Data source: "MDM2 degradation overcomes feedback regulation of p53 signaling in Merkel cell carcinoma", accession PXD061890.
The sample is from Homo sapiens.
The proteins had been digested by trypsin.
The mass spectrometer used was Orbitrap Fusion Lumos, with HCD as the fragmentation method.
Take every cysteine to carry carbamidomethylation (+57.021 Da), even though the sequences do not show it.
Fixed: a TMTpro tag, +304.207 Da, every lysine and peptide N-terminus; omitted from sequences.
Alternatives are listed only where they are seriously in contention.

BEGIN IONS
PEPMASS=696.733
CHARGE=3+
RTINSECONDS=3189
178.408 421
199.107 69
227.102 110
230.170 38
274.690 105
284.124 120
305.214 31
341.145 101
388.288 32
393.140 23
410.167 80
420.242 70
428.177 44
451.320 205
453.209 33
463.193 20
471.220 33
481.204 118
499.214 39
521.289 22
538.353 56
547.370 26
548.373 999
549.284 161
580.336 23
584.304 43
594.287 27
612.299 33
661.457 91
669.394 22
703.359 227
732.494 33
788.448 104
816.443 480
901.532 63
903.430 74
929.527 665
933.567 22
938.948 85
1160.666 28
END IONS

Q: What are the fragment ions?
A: 451.320 = y1 +K; 548.373 = y2 +P; 274.690 = y2^2; 661.457 = y3 +L; 732.494 = y4 +A; 933.567 = y7 +GGS; 580.336 = y9^2 +PE; 420.242 = b1 +D; 549.284 = b2 +E; 703.359 = b4 +PG; 816.443 = b5 +L; 929.527 = b6 +L; 521.289 = a2; 788.448 = a5; 901.532 = a6; 199.107 = internal EP-28; 227.102 = internal EP; 284.124 = internal EPG; 341.145 = internal PEGG; 428.177 = internal PEGGS; 499.214 = internal PEGGSA; 305.214 = whole tag

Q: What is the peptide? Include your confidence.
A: DEPGLLPEGGSALPK (0.99)

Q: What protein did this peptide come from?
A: NHS-like protein 2 (NHSL2, Q5HYW2), residues 580 to 594.

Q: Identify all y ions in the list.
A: y1, y2, y3, y4, y7 and y9.

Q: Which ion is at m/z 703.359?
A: The peak at m/z 703.359 is assigned to b4, which represents the first 4 residues (DEPG), charge 1+.

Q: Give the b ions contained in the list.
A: b1, b2, b4, b5 and b6.